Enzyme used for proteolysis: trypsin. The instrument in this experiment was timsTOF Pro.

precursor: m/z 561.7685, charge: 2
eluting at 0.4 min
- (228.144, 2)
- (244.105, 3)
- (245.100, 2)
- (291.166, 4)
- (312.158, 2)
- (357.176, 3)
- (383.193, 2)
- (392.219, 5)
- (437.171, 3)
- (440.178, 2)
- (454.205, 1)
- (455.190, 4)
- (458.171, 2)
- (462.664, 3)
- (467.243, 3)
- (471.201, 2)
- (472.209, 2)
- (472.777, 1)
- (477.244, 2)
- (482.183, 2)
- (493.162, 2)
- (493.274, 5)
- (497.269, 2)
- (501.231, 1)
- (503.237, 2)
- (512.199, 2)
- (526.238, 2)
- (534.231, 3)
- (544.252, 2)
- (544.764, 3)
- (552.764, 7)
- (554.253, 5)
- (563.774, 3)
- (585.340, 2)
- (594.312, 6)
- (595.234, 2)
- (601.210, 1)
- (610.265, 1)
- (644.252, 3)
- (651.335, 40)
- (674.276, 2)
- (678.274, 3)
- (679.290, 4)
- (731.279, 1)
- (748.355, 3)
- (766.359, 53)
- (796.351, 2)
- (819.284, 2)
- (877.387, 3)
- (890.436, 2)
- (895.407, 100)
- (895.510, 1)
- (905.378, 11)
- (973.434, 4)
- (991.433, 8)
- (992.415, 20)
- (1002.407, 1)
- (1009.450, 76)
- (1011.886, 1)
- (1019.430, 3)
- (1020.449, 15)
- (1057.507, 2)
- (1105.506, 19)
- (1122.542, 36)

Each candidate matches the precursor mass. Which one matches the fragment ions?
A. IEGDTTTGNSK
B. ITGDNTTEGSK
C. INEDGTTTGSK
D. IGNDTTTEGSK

Selected: C, INEDGTTTGSK. The b and y ions that match come to 1 for A, 3 for B, 9 for C and 3 for D.

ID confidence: 99%
What each peak is:
291.166,y3
357.176,b3
392.219,y4
454.205,b4-H2O
472.209,b4
493.274,y5
512.199,b5-NH3
552.764,parent-H2O++
594.312,y6
651.335,y7
748.355,y8-H2O
766.359,y8
877.387,y9-H2O
895.407,y9
991.433,y10-H2O
992.415,y10-NH3
1009.450,y10
1122.542,parent